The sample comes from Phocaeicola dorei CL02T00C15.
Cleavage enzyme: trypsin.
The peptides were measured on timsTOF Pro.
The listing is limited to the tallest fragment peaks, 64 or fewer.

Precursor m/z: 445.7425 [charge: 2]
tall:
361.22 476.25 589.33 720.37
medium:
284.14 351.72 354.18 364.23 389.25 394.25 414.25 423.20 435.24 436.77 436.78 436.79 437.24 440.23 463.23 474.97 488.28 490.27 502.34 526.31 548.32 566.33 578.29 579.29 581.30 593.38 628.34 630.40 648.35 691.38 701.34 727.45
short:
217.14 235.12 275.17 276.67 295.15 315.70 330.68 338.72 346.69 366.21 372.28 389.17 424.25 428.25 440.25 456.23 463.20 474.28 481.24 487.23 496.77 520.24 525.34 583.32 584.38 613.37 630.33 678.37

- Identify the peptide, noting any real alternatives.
  GIMLDVSR (95%)

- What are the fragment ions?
  361.22 -> y3; 476.25 -> y4; 589.33 -> y5; 720.37 -> y6

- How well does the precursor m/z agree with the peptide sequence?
  The calculated m/z is 445.7418, so the error is +1.5 ppm.